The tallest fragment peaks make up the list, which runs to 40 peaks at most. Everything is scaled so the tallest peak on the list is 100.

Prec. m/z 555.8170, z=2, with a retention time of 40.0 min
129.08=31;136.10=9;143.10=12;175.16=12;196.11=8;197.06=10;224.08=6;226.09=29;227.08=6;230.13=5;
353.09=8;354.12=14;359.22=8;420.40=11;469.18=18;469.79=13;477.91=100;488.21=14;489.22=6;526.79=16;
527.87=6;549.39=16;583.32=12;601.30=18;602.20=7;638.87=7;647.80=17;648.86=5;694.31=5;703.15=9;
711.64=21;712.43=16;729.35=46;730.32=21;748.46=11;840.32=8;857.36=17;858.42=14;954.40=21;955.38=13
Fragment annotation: y1 +R at 175.16 | y3 +LA at 359.22 | y4 +E at 488.21 | y5 +I at 601.30 | y6 +Q at 729.35 | y7 +Q at 857.36 | y8 +P at 954.40 | y8++ at 477.91 | y5-H2O at 583.32 | y7-NH3 at 840.32 | a2 at 129.08 | a3 at 226.09 | a4 at 354.12 | y4 iso1 at 489.22 | y5 iso1 at 602.20 | y6 iso1 at 730.32 | y8 iso1 at 955.38
Top hit: GVPQQIELAR - 99%
PTMs: none
Chemical formula: C48H83N15O15
Monoisotopic mass: 1109.6193 Da
Matched intensity: 60%
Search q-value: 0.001

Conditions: Origin (species): Xenopus laevis. Conditions of this sample: material: egg extract; extract: biotinylated H3.3 N-terminal tail peptide pull-down, streptavidin beads. Digestion enzyme: trypsin. Mass spectrometer: Orbitrap Fusion. Fragmentation method: HCD. MS2 resolution: low (0.5 m/z tolerance).